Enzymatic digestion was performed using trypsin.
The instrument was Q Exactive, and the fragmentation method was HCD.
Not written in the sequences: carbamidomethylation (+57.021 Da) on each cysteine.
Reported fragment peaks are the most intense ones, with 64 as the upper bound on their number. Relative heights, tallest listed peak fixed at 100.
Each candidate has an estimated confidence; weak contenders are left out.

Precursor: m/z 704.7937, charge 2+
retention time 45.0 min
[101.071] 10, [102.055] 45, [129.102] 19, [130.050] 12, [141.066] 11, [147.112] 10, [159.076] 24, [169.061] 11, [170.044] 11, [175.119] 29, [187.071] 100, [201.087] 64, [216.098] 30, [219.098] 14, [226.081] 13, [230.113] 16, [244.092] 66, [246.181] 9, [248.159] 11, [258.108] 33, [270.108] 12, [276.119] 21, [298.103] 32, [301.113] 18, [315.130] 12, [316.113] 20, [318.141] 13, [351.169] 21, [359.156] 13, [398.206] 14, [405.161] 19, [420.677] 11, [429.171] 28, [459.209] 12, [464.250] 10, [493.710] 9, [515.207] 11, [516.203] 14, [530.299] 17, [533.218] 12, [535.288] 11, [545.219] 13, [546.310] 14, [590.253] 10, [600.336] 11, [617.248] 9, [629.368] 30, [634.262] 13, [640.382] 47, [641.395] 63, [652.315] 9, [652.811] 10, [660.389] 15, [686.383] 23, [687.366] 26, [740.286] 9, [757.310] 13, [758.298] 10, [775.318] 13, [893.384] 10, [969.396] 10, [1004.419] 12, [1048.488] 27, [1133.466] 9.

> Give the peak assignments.
y2+ +EA: 219.098
y3+ +G: 276.119
y4+ +E: 405.161
y5+ +Q: 533.218
y6+ +T: 634.262
y9+ +TGT: 893.384
b2+ +NE: 244.092
b3+ +G: 301.113
b4+ +Q: 429.171
b5+ +S: 516.203
b6+ +T: 617.248
b8+ +GT: 775.318
b10+ +TQ: 1004.419
b11+ +E: 1133.466
y2-H2O+: 201.087
y3-H2O+: 258.108
y5-H2O+: 515.207
b2-H2O+: 226.081
b8-H2O+: 757.310
b8-NH3+: 758.298
a2+: 216.098
int EGE-H2O: 298.103
int EGQ: 315.130
int EGE: 316.113
int TQE: 359.156
immonium Q: 101.071
immonium E: 102.055

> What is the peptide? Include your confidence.
NEGQSTGTTQEGEA
Estimated probability: 99%

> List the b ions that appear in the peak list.
b2, b3, b4, b5, b6, b8, b10 and b11.

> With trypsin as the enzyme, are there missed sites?
Missed sites: 0.

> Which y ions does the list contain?
y2, y3, y4, y5, y6 and y9.

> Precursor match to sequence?
That is an error of -1.5 ppm, since the calculated m/z is 704.7948.